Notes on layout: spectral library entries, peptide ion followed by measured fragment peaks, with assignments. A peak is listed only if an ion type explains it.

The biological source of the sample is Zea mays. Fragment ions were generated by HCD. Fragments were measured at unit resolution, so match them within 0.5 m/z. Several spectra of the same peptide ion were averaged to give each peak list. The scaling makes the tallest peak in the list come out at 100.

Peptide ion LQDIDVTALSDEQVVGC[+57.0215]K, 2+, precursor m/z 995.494
357.2, 100.0 (b3+)
1021.7, 76.7 (y9+)
1306.7, 74.3 (y12+)
1205.6, 58.7 (y11+)
1307.7, 56.2 (y12+ M+1)
364.3, 51.4 (y3+)
463.3, 49.0 (y4+)
242.1, 48.6 (b2+)
838.6, 34.4 (b8-H2O+)
1134.6, 34.3 (y10+)
1022.6, 34.0 (y9+ M+1)
147.1, 33.0 (y1+)
1521.8, 31.2 (y14+ M+1)
1135.5, 29.1 (y10+ M+1)
1405.7, 28.3 (y13+)
1206.6, 27.7 (y11+ M+1)
1520.9, 26.8 (y14+)
562.4, 21.7 (y5+)
934.6, 20.8 (y8+)
986.8, 20.2 (parent-H2O++)
819.5, 19.6 (y7+)
225.3, 19.1 (b2-NH3+)
442.4, 19.1 (a4+)
585.4, 18.5 (b5+)
340.2, 18.3 (b3-NH3+)
358.2, 17.6 (b3+ M+1)
1406.8, 17.6 (y13+ M+1)
544.4, 17.0 (y5-H2O+)
464.3, 15.8 (y4+ M+1)
Posterior probability: 0.99

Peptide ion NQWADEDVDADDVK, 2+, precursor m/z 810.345
243.1, 100.0 (b2+)
1191.6, 94.7 (y11+)
1120.5, 63.9 (y10+)
1377.7, 57.7 (y12+)
429.2, 41.6 (b3+)
1192.6, 37.6 (y11+ M+1)
662.4, 36.4 (y6+)
876.5, 32.6 (y8+)
1121.5, 31.1 (y10+ M+1)
246.2, 26.5 (y2+)
361.2, 21.7 (y3+)
476.3, 18.2 (y4+)
147.1, 18.1 (y1+)
412.3, 17.0 (b3-NH3+)
645.3, 14.2 (y6-NH3+)
716.5, 11.3 (a6+)
Posterior probability: 0.99

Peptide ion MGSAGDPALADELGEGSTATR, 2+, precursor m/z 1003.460
1487.8, 100.0 (y15+)
1206.6, 67.2 (y12+)
1488.8, 53.4 (y15+ M+1)
1135.6, 43.1 (y11+)
778.5, 39.3 (y8+)
1319.7, 30.5 (y13+)
1207.6, 29.3 (y12+ M+1)
1020.6, 28.9 (y10+)
1320.7, 16.6 (y13+ M+1)
276.2, 16.4 (b3+ or y2+)
687.4, 12.8 (b8+)
1390.8, 11.9 (y14+)
1021.5, 11.7 (y10+ M+1)
779.5, 11.0 (y8+ M+1)
1659.9, 8.8 (y17+)
535.4, 4.0 (y5+)
Posterior probability: 0.99

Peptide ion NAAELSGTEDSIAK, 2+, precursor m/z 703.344
907.5, 100.0 (y9+)
186.1, 88.8 (b2+)
908.5, 64.3 (y9+ M+1)
820.5, 63.0 (y8+)
1020.5, 59.5 (y10+)
158.1, 58.4 (a2+)
257.1, 51.6 (b3+)
386.2, 50.0 (b4+)
1021.5, 41.8 (y10+ M+1)
821.5, 39.7 (y8+ M+1)
533.4, 32.7 (y5+)
240.1, 31.0 (b3-NH3+)
1149.6, 30.2 (y11+)
129.2, 23.8 (y1-H2O+)
418.3, 23.4 (y4+)
1220.7, 23.4 (y12+)
1221.6, 22.7 (y12+ M+1)
1150.7, 22.0 (y11+ M+1)
147.1, 20.1 (y1+)
314.2, 19.4 (y3-NH3+)
218.2, 18.6 (y2+)
763.3, 17.8 (y7+)
662.4, 17.6 (y6+)
369.2, 17.1 (b4-NH3+)
387.2, 15.0 (b4+ M+1)
454.3, 14.8 (y9++)
169.0, 14.7 (b2-NH3+)
331.2, 13.7 (y3+)
229.2, 13.5 (a3+)
534.4, 13.1 (y5+ M+1)
Posterior probability: 0.99

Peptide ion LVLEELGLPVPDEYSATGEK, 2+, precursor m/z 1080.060
1292.7, 100.0 (y12+)
1096.6, 51.6 (y10+)
1293.7, 38.1 (y12+ M+1)
1462.8, 18.9 (y14+)
754.5, 15.9 (b7+)
1097.5, 14.7 (y10+ M+1)
755.5, 12.4 (y7+)
213.2, 11.1 (b2+)
505.4, 9.6 (y5+)
592.4, 9.3 (y6+)
884.5, 8.9 (y8+)
185.1, 8.1 (a2+)
1405.7, 7.9 (y13+)
584.4, 7.9 (b5+)
1463.8, 6.7 (y14+ M+1)
434.4, 6.2 (y4+)
1274.7, 6.2 (y12-H2O+)
455.4, 5.5 (b4+)
726.5, 5.5 (a7+)
736.5, 5.3 (b7-H2O+)
867.6, 4.8 (b8+)
1575.8, 4.6 (y15+)
556.4, 4.5 (a5+)
326.3, 4.2 (b3+)
129.3, 4.2 (y1-H2O+)
1406.8, 4.1 (y13+ M+1)
136.1, 4.1 (immonium Y)
1195.7, 4.0 (y11+)
Posterior probability: 0.99